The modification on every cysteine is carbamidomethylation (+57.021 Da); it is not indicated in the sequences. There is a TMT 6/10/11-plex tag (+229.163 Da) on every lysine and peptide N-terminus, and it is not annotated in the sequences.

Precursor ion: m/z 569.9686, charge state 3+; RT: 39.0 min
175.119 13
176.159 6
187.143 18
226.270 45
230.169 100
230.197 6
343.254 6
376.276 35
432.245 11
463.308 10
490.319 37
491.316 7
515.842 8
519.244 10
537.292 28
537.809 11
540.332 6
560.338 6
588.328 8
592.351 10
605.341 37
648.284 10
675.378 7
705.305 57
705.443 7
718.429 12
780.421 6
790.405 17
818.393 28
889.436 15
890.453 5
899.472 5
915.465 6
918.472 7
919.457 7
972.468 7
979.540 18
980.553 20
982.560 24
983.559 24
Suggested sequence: ECEGLATLDNK
Confidence: 99%
Chemical formula: C66[13C]8H124N16[15N]2O25S | From protein: Terminal uridylyltransferase 7 (TUT7, Q5VYS8) | Location: 799-809 | Organism: Homo sapiens | Precursor neutral mass: 1706.884 Da
Peak labels: y1 (376.28); y2 (490.32); y3 (605.34); y4 (718.43); b2 (519.24); b3 (648.28); b4 (705.31); b5 (818.39); b6 (889.44); b7-H2O (972.47); intact tag (230.17)

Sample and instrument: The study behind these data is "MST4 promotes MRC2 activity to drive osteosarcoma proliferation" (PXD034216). Source organism: Homo sapiens. The sample: strain: SaOS-2; material: osteosarcoma cells; tmt mix: MST4 overexpression and empty vector control, three replicates each. The digest was prepared with trypsin. Spectra were recorded on Orbitrap Fusion using HCD fragmentation.